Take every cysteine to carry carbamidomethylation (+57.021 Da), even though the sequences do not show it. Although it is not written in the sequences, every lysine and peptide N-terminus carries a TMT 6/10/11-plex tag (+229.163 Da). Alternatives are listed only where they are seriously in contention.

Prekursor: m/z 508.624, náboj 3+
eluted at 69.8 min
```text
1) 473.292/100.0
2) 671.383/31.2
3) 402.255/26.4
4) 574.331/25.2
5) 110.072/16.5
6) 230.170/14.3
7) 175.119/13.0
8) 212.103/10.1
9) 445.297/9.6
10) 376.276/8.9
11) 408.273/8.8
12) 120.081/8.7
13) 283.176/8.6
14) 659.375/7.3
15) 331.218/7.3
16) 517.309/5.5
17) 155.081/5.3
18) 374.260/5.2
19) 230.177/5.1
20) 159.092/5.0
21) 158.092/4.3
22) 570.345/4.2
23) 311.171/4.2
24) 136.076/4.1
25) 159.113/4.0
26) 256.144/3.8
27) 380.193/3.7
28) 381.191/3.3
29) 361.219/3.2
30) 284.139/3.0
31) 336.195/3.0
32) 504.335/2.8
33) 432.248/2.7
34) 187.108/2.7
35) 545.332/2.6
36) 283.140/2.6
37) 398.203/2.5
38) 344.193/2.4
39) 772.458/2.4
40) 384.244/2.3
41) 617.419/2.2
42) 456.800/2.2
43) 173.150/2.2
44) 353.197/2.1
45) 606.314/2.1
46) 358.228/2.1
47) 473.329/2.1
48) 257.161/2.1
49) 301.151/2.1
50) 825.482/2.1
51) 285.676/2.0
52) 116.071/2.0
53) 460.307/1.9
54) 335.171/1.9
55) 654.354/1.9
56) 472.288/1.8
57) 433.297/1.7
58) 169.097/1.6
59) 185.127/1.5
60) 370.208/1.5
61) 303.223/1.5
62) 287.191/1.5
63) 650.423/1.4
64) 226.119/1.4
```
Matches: {"TAAPPWPGGVSVR": "very strong, 99%"}
PTMs: only the fixed ones; Molecular formula: C67[13C]4H111N18[15N]O18; Share of listed intensity explained: 72%; Protein match: Rab-like protein 6 (RABL6, Q3YEC7); Protein positions: 515-527; Protein's organism: Homo sapiens; Neutral mass: 1522.850 Da
Matched peaks: 473.292 b3+, 671.383 y7+, 402.255 b2+, 574.331 y6+, 230.170 whole tag, 175.119 y1+, 212.103 internal PGG, 445.297 a3+, 331.218 b1+, 517.309 y5+, 155.081 internal PG, 374.260 a2+, 159.092 imm(W), 158.092 y1-NH3+, 570.345 b4+, 311.171 internal PGGV, 159.113 internal VS-CO, 256.144 internal PW-CO, 381.191 internal PPW, 361.219 y3+, 284.139 internal PW, 336.195 y7++, 187.108 internal VS, 398.203 internal PGGVS, 344.193 y3-NH3+, 384.244 b2-H2O+, 257.161 y2-NH3+, 301.151 internal GGVS, 654.354 y7-NH3+, 169.097 internal AP, 303.223 a1+

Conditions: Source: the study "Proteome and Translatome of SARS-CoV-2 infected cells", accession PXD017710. The sample under study is from Homo sapiens. Sample conditions: run type: fraction series; material: cells; fraction: 7. The protease used was trypsin. MS instrument: Q Exactive HF | fragmentation: HCD.